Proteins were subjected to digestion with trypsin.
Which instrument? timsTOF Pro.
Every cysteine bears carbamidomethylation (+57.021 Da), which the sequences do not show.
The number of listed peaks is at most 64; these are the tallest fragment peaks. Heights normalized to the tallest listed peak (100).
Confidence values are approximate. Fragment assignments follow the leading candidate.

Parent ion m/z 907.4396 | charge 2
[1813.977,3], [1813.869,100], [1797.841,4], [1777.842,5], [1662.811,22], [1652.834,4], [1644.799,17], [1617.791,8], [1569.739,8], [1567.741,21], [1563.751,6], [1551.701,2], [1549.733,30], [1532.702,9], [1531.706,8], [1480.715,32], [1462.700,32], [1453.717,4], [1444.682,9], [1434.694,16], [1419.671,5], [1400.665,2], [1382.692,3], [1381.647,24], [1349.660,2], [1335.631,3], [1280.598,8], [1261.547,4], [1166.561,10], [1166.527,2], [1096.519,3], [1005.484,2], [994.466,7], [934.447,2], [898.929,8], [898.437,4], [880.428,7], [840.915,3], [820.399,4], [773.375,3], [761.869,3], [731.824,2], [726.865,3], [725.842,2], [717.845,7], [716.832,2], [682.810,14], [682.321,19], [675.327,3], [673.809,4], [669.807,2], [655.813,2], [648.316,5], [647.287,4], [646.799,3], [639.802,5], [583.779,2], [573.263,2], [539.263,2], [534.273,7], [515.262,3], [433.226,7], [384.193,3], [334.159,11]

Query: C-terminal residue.
It is aspartate (D).

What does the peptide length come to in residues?
18 residues in total.

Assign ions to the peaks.
334.159	y_3 +SLD
433.226	y_4 +V
534.273	y_5 +T
648.316	y_6 +N
820.399	y_8 +TA
934.447	y_9 +N
1005.484	y_10 +A
880.428	b_9
994.466	b_10 +N
1166.561	b_12 +TA
583.779	b_12^2+
1280.598	b_13 +N
1381.647	b_14 +T
1480.715	b_15 +V
1567.741	b_16 +S
840.915	b_17^2+ +L
539.263	b_11-H2O^2+
682.321	b_14-H2O^2+
682.810	b_14-NH3^2+
1462.700	b_15-H2O
1549.733	b_16-H2O
1662.811	b_17-H2O
898.437	p-H2O^2+
898.929	p-NH3^2+
1813.869	p

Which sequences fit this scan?
AVHTGSQQANTANTVSLD, 0.99

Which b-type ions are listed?
b9, b10, b12, b13, b14, b15, b16 and b17.